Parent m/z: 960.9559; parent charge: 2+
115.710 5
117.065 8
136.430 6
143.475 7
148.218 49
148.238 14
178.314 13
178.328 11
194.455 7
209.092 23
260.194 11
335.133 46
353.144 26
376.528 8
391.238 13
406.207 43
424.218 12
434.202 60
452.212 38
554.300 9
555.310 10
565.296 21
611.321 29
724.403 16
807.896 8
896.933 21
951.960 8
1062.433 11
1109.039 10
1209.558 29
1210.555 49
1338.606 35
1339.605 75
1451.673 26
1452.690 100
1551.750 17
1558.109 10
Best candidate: EPGSVLEC(+125.05)QEIGYMIK
Posterior probability: 99%
PTMs: N-ethylmaleimide on C8; Theoretical neutral mass: 1919.9009 Da; Error: -1.9 ppm; Matched intensity: 32%; Bond coverage: 8 of 15; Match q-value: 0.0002; Observed mass: 1919.897 Da; Order not shown by the fragments: E1-V5, C8-E10, I15-K16
Peak identities: 452.212 b5-H2O+ | 1338.606 y10+ | 611.321 y5+ | 1209.558 y9+ | 1451.673 y11+ | 353.144 b4-H2O+ | 209.092 b2-H2O+ | 565.296 b6-H2O+ | 724.403 y6+ | 391.238 y3+ | 260.194 y2+ | 554.300 y4+ | 951.960 prec-H2O++

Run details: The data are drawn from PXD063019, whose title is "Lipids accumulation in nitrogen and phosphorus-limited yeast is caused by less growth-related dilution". Species in the dataset: Yarrowia lipolytica and Rhodotorula toruloides. The sample: strain: IFO0880; material: cells; method: label-free data-dependent acquisition, Orbitrap Fusion Lumos. Digest: trypsin. Peptides were fragmented with HCD.